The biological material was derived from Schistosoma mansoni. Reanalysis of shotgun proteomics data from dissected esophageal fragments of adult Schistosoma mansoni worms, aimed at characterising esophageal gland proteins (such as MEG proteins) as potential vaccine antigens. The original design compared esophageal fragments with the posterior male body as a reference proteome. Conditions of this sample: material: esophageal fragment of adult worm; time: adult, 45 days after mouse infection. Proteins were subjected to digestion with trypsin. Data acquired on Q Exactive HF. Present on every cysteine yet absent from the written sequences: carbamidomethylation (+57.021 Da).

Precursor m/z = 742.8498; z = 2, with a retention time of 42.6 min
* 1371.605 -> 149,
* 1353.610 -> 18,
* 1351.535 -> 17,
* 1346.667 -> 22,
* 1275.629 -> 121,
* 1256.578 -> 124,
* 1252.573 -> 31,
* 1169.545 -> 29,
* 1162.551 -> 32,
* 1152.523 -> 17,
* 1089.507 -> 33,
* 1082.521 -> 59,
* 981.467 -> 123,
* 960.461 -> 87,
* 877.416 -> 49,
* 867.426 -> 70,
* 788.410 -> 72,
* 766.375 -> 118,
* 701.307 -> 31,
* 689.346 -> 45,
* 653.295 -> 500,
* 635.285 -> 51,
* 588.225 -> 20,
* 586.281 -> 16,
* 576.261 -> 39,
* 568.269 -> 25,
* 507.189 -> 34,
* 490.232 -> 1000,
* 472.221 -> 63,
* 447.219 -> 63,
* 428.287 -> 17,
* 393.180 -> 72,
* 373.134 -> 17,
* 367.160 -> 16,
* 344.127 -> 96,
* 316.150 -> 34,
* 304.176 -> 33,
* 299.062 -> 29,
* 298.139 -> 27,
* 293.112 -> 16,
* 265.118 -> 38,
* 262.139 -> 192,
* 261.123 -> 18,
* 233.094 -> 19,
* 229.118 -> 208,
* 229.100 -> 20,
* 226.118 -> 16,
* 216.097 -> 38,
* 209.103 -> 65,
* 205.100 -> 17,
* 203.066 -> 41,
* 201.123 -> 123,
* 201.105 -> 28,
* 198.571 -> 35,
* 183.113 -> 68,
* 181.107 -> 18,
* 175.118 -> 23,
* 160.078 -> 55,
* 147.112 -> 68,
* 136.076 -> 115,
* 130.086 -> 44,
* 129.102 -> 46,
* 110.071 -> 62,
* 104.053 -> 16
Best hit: IDSSTNTIYPMDK, 0.99
Mods: none
Formula: C63H101N15O24S
Monoisotopic mass: 1483.6865 Da
Measured neutral mass: 1483.685 Da
Residues the ladder does not order: none
Fragment matches: 104.053 [immonium M]; 129.102 [y1-H2O]; 130.086 [y1-NH3]; 136.076 [immonium Y]; 147.112 [y1]; 201.105 [int(PM-CO)]; 201.123 [a2]; 203.066 [int(DS)]; 216.097 [int(TN)]; 229.100 [int(PM)]; 229.118 [b2]; 261.123 [int(YP)]; 262.139 [y2]; 298.139 [b3-H2O]; 316.150 [b3]; 344.127 [int(PMD)]; 393.180 [y3]; 472.221 [y4-H2O]; 490.232 [y4]; 507.189 [int(YPMD)]; 635.285 [y5-H2O]; 653.295 [y5]; 701.307 [b7-H2O]; 766.375 [y6]; 867.426 [y7]; 981.467 [y8]; 1082.521 [y9]; 1152.523 [y10-NH3]; 1169.545 [y10]; 1256.578 [y11]; 1371.605 [y12]
Further peaks fit a co-eluting peptide: MTYEGDVLEGQDK/2 at m/z 742.83, with 233.094 [b2]; 447.219 [y4]; 576.261 [y5]; 689.346 [y6]; 788.410 [y7]; 960.461 [y9]; 1089.507 [y10]; 1252.573 [y11]; 1353.610 [y12]